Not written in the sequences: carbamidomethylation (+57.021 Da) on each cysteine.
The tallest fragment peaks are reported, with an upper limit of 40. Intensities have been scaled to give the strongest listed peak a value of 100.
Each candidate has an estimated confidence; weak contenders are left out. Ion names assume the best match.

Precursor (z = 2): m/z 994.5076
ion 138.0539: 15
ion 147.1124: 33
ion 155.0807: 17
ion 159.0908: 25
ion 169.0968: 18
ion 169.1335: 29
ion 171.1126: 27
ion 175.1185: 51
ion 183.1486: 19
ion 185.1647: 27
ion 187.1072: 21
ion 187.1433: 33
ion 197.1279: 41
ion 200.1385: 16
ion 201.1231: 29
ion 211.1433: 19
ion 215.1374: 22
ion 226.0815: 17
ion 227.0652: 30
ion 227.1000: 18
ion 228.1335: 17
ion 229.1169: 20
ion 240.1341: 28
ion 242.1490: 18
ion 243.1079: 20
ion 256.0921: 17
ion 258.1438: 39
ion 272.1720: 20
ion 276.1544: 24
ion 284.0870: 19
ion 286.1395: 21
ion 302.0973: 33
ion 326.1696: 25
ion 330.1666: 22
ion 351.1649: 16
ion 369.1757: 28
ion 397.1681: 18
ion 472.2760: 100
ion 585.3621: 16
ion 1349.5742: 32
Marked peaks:
147.1124	y1 +K
276.1544	y2 +E
472.2760	y4 +PV
585.3621	y5 +L
302.0973	b3 +EDG
258.1438	y2-H2O
227.0652	b2-H2O
284.0870	b3-H2O
397.1681	b4-H2O
242.1490	internal GLA
286.1395	internal DGL
326.1696	internal PVE
330.1666	internal SEL
Proposed sequence: EDGLASVVDVTTSELPVEK (fairly confident)
Molecular formula: C85H142N20O34
Calculated mass: 1986.9997 Da
Backbone bonds with an ion: 5 of 18

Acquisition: Enzymatic digestion was performed using trypsin. Fragmentation by HCD.